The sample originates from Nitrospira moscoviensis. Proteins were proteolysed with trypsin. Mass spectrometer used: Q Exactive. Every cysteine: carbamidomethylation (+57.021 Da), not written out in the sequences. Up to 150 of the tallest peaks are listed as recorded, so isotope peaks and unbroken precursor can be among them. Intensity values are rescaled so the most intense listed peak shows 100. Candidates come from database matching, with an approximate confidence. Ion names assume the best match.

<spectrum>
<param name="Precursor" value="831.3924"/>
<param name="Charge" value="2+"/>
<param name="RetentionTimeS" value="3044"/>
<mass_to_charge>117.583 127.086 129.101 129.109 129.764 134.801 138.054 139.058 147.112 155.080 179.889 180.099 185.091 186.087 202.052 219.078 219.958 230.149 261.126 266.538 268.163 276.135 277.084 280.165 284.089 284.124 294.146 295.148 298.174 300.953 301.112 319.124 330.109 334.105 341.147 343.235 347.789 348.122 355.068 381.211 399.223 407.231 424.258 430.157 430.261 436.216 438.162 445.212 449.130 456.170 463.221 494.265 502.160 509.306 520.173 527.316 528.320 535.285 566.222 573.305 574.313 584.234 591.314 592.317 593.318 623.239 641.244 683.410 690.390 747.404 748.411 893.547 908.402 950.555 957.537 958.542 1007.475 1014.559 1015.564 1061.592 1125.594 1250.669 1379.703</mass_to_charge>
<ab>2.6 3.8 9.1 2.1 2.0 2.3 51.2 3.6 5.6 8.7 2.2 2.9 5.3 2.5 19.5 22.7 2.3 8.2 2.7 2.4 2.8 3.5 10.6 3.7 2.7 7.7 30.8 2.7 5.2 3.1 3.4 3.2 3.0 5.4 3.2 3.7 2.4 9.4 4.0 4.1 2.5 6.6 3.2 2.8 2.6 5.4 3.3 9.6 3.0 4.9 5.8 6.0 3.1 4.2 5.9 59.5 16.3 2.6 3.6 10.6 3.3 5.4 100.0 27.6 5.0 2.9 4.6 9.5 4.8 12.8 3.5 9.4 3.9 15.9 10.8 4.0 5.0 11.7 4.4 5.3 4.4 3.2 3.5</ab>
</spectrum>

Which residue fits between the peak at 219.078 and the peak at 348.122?
Spacing 129.044 -> glutamate (E), residue mass 129.043.

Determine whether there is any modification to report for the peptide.
Yes. Modification list: oxidation on M2 and oxidation on M15.

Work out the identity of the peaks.
y1 +K 147.11 | y2 +M[Oxidation] 294.15 | y3 +I 407.23 | y4 +S 494.27 | y5 +P 591.31 | y6 +V 690.39 | y7 +G 747.40 | y9 +PL 957.54 | y10 +G 1014.56 | b2 +AM[Oxidation] 219.08 | b3 +E 348.12 | b5 +GD 520.17 | y1-H2O 129.10 | y2-CH4SO 230.15 | y2-H2O 276.14 | y3-CH4SO 343.24 | y4-CH4SO 430.26 | y5-CH4SO 527.32 | y5-H2O 573.31 | y7-CH4SO 683.41 | y9-CH4SO 893.55 | y11-NH3 1125.59 | y13-CH4SO 1250.67 | y14-CH4SO 1379.70 | b2-CH4SO 155.08 | b3-CH4SO 284.12 | b3-H2O 330.11 | b5-CH4SO 456.17 | b5-H2O 502.16 | b10-CH4SO 908.40 | b11-CH4SO 1007.48 | int GPL 268.16 | int PSI-H2O 280.17 | int PSI 298.17 | int GDQ 301.11 | int M[Oxidation]EG 334.11 | int EGDQ 430.16 | int PSIM[Oxidation] 445.21 | int M[Oxidation]EGD 449.13 | y2 iso1 295.15 | y5-CH4SO iso1 528.32 | y5-H2O iso1 574.31 | y5 iso1 592.32 | y5 iso2 593.32 | y7 iso1 748.41 | y9 iso1 958.54 | y10 iso1 1015.56

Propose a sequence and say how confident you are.
AM[Oxidation]EGDQGPLGVPSIM[Oxidation]K
Probability correct: 99%
Competing matches: none

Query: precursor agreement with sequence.
The error is -5.9 ppm, given a calculated m/z of 831.3973.

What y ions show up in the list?
y1, y2, y3, y4, y5, y6, y7, y9 and y10.

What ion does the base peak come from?
You are looking at y5 at m/z 591.314, which corresponds to the last 5 residues (PSIMK), charge 1+.